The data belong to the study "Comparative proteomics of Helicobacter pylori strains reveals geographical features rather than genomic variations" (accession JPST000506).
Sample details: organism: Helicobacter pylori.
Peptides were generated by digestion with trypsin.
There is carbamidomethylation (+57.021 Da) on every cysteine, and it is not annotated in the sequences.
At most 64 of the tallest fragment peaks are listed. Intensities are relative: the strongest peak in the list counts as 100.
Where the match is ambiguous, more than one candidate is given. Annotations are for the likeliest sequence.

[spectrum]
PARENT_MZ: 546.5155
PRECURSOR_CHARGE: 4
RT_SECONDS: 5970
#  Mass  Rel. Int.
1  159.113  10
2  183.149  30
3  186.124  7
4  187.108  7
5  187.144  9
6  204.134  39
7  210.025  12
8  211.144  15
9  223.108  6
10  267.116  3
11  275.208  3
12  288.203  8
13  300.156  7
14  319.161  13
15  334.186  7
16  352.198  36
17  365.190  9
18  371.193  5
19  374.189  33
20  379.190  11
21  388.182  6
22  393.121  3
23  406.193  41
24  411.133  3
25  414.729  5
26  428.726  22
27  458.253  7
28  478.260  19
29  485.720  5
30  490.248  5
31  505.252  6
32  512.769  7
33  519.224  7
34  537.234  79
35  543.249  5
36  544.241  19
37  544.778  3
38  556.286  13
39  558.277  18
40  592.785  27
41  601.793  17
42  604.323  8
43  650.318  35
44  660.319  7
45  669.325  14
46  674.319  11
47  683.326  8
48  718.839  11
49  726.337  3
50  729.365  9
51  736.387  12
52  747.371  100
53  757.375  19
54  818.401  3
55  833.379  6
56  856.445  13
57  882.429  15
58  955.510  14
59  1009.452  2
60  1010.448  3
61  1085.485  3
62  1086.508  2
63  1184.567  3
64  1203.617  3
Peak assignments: y7 at 747.371; y5 at 537.234; y4 at 406.193; y2 at 204.134; b3 at 352.198; y6 at 650.318; y7^2 at 374.189; int(PL-28) at 183.149; b11-18^2 at 592.785; b8^2 at 428.726; int(PLMSD) at 544.241; b9^2 at 478.260; b7 at 757.375; b10^2 at 558.277; b11^2 at 601.793; int(PL) at 211.144; b9 at 955.510; b8 at 856.445; y3 at 319.161; b13^2 at 718.839; b12-18^2 at 674.319; b7^2 at 379.190; a2 at 187.144; y7-18 at 729.365; b12^2 at 683.326; int(PNGHVV) at 604.323; y5-18 at 519.224; y2-17 at 187.108; b3-18 at 334.186; y2-18 at 186.124; y4-18 at 388.182; int(PNGHV) at 505.252; int(CSY) at 411.133; y8 at 818.401; int(CSY-18) at 393.121; b11-18 at 1184.567; b19-17^2 at 1010.448
Best hit: TLHPNGHVVCSYAPLMSDGK (0.99)
Mods: only the fixed ones
Molecular formula: C94H147N27O29S2
Theoretical neutral mass: 2182.0299 Da
Precursor error: +1.3 ppm
Explained intensity: 80%
Backbone bonds with an ion: 13 of 19
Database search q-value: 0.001
Protein: Heme oxygenase HugZ (hugZ, O25087)
Protein positions: 105-124
Taxon: Helicobacter pylori
Neutral mass: 2182.033 Da